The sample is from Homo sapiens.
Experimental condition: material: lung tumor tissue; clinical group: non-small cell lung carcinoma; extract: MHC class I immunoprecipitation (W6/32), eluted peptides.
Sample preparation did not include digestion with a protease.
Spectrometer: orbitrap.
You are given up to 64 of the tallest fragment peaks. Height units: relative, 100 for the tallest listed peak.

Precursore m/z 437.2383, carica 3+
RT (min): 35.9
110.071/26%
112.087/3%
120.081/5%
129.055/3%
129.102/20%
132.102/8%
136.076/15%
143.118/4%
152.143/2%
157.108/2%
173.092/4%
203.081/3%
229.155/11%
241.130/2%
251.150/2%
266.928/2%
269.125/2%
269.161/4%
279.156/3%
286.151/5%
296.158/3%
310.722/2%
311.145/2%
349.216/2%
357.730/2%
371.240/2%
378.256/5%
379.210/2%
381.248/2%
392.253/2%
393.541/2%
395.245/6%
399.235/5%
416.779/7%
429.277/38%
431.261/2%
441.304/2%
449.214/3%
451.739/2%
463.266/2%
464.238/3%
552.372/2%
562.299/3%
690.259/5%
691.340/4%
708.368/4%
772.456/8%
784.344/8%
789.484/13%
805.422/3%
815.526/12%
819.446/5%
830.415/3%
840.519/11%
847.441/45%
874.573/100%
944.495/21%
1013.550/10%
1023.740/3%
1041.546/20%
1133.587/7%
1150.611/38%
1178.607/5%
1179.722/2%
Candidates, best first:
#1 RELYERPPHL (prob. 99%)
Modified residues: none; Formula: C59H92N18O16; Cleavages seen: 8 of 9; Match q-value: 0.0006; Observed mass: 1308.693 Da
Explained peaks: 132.102 is y1 | 269.161 is y2 | 463.266 is y4 | 286.151 is b2 | 399.235 is b3 | 562.299 is b4 | 691.340 is b5 | 847.441 is b6 | 944.495 is b7 | 1041.546 is b8 | 1178.607 is b9 | 251.150 is y2-H2O | 269.125 is b2-NH3 | 830.415 is b6-NH3 | 464.238 is b7-NH3++ | 371.240 is a3 | 819.446 is a6 | 1013.550 is a8 | 1150.611 is a9 | 449.214 is YER internal | 110.071 is immonium H | 112.087 is immonium R-NH3 | 136.076 is immonium Y